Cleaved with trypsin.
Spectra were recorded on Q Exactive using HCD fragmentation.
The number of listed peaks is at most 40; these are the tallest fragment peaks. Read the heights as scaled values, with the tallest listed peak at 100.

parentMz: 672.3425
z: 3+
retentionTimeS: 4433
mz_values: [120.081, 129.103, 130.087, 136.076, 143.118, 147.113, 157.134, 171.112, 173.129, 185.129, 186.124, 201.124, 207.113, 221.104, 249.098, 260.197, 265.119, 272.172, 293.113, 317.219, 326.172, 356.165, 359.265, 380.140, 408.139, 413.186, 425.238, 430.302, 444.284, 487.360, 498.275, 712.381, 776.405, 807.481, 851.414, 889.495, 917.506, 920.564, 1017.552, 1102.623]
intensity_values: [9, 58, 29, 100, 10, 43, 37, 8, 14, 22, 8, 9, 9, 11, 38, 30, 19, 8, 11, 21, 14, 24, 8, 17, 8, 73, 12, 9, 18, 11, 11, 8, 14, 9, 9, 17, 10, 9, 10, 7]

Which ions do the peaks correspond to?
y_1 +K (147.113), y_2 +I (260.197), y_3 +V (359.265), y_4 +K (487.360), y_7 +WED (917.506), y_9 +GK (1102.623), y_12++ +TGY (712.381), b_2 +LA (185.129), y_1-H2O (129.103), y_1-NH3 (130.087), a_2 (157.134), int. YED (408.139), Imm-Y (136.076)

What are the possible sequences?
- LAYEDTGYGKWEDKVIK (99%)

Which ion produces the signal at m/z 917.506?
m/z 917.506 represents y_7, namely the last 7 residues (WEDKVIK), charge 1+.

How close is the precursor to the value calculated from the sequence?
Referenced to the computed m/z of 672.3422, the error is +0.5 ppm.

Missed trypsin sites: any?
2: after K10 and K14.